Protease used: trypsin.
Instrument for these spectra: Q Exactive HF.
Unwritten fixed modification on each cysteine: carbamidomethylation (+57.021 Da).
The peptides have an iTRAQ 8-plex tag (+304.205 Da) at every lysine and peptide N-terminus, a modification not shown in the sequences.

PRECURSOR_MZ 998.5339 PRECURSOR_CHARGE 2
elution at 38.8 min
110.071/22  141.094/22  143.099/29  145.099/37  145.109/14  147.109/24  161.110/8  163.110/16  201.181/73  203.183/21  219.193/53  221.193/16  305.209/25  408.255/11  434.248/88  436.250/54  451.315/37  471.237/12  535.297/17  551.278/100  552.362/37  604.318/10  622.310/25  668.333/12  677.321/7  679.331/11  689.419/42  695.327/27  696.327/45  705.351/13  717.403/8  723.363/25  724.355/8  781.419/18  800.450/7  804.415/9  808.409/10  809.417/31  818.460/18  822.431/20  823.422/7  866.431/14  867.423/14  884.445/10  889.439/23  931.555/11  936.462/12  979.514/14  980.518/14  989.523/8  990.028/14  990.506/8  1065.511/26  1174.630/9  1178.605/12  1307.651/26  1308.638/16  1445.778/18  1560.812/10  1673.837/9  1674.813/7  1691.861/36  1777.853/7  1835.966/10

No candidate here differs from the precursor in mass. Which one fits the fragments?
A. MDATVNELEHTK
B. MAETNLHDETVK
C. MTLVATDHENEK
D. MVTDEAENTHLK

The answer is A, MDATVNELEHTK. Number of matched b and y ions: 17 for A, 4 for B, 3 for C and 3 for D.

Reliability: 99%
Assignments: imm H 110.071, cleaved tag 305.209, a(1) 408.255, b(1) 436.250, y(1) 451.315, b(2) 551.278, y(2) 552.362, b(3) 622.310, y(3) 689.419, b(4)-H2O 705.351, b(4) 723.363, y(4)-H2O 800.450, b(5)-H2O 804.415, y(4) 818.460, b(5) 822.431, y(5) 931.555, b(6) 936.462, prec-H2O(2+) 989.523, prec-NH3(2+) 990.028, b(7) 1065.511, y(7) 1174.630, b(8) 1178.605, b(9) 1307.651, y(10) 1445.778, y(11) 1560.812